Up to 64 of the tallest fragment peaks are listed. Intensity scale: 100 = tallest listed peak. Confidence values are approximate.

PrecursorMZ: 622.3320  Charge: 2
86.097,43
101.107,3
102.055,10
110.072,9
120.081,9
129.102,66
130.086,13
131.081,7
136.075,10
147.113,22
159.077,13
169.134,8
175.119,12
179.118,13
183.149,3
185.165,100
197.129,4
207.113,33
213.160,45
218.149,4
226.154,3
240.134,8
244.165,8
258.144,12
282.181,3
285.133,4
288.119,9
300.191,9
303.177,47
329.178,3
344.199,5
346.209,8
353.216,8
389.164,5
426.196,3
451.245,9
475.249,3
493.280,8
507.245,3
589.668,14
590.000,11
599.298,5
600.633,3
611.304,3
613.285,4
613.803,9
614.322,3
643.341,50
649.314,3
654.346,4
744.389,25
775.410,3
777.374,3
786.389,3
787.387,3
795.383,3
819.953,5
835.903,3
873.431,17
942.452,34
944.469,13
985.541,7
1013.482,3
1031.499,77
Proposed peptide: LVSAETPAEQAK
How sure: 0.99
Modifications: none
Monoisotopic mass: 1242.6456 Da
Backbone bonds with an ion: 9 of 11
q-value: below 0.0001
Measured neutral mass: 1242.649 Da
Order not shown by the fragments: L1-V2, P7-A8
What each peak is:
86.097,43 <imm L/I>
101.107,3 <imm K>
102.055,10 <imm E>
110.072,9 <unassigned>
120.081,9 <unassigned>
129.102,66 <y1-H2O>
130.086,13 <y1-NH3>
131.081,7 <int(SA-CO)>
136.075,10 <unassigned>
147.113,22 <y1>
159.077,13 <int(SA)>
169.134,8 <unassigned>
175.119,12 <unassigned>
179.118,13 <unassigned>
183.149,3 <unassigned>
185.165,100 <a2>
197.129,4 <unassigned>
207.113,33 <unassigned>
213.160,45 <b2>
218.149,4 <y2>
226.154,3 <unassigned>
240.134,8 <int(VSA-H2O)>
244.165,8 <unassigned>
258.144,12 <int(VSA)>
282.181,3 <b3-H2O>
285.133,4 <unassigned>
288.119,9 <int(SAE)>
300.191,9 <b3>
303.177,47 <unassigned>
329.178,3 <y3-NH3>
344.199,5 <unassigned>
346.209,8 <y3>
353.216,8 <b4-H2O>
389.164,5 <int(SAET)>
426.196,3 <int(PAEQ)>
451.245,9 <unassigned>
475.249,3 <y4>
493.280,8 <unassigned>
507.245,3 <y10-H2O²⁺>
589.668,14 <unassigned>
590.000,11 <unassigned>
599.298,5 <unassigned>
600.633,3 <unassigned>
611.304,3 <unassigned>
613.285,4 <unassigned>
613.803,9 <unassigned>
614.322,3 <unassigned>
643.341,50 <y6>
649.314,3 <unassigned>
654.346,4 <unassigned>
744.389,25 <y7>
775.410,3 <unassigned>
777.374,3 <unassigned>
786.389,3 <unassigned>
787.387,3 <unassigned>
795.383,3 <unassigned>
819.953,5 <unassigned>
835.903,3 <unassigned>
873.431,17 <y8>
942.452,34 <unassigned>
944.469,13 <y9>
985.541,7 <unassigned>
1013.482,3 <y10-H2O>
1031.499,77 <y10>

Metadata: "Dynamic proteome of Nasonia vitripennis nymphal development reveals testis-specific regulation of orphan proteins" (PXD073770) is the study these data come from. The sample was taken from Nasonia vitripennis. The protein sample was treated with trypsin for digestion. These spectra were measured on Q Exactive HF.